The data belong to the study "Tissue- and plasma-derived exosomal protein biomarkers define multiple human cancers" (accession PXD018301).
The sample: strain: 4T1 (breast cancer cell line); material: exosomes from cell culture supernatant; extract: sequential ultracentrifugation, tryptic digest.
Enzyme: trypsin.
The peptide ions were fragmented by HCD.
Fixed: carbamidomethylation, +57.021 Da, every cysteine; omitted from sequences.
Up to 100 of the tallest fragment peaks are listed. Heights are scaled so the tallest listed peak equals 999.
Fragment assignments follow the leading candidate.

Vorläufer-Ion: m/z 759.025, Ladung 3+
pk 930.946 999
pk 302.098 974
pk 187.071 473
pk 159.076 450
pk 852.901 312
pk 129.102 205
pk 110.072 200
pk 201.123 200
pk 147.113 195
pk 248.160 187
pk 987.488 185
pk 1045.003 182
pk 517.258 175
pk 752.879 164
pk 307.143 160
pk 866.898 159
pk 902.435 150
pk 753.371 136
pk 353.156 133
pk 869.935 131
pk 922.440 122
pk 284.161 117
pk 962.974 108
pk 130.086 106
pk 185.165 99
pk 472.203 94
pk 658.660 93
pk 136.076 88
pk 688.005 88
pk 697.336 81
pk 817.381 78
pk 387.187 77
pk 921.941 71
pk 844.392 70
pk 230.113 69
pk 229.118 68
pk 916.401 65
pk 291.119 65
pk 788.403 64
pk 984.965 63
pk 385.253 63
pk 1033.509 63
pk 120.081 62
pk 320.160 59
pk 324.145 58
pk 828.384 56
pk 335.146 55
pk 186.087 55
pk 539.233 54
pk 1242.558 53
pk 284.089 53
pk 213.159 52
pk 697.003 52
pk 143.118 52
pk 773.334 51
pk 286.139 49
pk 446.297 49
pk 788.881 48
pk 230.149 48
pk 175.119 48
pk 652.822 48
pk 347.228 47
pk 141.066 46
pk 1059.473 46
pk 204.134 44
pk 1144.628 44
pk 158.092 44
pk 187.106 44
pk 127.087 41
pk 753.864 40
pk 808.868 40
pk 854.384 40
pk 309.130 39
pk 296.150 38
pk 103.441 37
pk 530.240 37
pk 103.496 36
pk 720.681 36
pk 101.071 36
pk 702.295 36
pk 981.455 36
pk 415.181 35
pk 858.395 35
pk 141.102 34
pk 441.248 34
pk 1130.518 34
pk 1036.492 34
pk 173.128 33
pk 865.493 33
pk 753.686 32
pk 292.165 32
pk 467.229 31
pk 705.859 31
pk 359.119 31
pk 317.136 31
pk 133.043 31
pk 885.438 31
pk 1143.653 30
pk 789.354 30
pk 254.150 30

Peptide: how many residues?
A total of 21 residues.

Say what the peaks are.
| m/z | ion |
|---|---|
| 129.102 | y(1)-18 |
| 130.086 | y(1)-17 |
| 133.043 | imm(C(cam)) |
| 147.113 | y(1) |
| 159.076 | a(2) |
| 187.071 | b(2) |
| 201.123 | internal-DI-28 |
| 229.118 | internal-DI |
| 284.089 | b(3)-18 |
| 286.139 | internal-DIG |
| 302.098 | b(3) |
| 307.143 | y(2) |
| 387.187 | a(4) |
| 415.181 | b(4) |
| 472.203 | b(5) |
| 517.258 | y(9)(2+) |
| 652.822 | y(11)(2+) |
| 658.660 | y(18)(3+) |
| 697.003 | y(19)(3+) |
| 697.336 | y(19)(3+) 13C |
| 720.681 | y(20)(3+) |
| 808.868 | y(14)-17(2+) |
| 817.381 | y(14)(2+) |
| 844.392 | y(15)-17(2+) |
| 852.901 | y(15)(2+) |
| 902.435 | y(16)(2+) |
| 921.941 | y(17)-18(2+) |
| 922.440 | y(17)-17(2+) |
| 930.946 | y(17)(2+) |
| 984.965 | b(19)(2+) |
| 987.488 | y(18)(2+) |
| 1033.509 | y(9) |
| 1036.492 | y(19)-17(2+) |
| 1045.003 | y(19)(2+) |
| 1130.518 | y(10)-18 |
| 1242.558 | b(12) |

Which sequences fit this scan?
DADIGVAEAERDAGIREAECK (confidence 99%)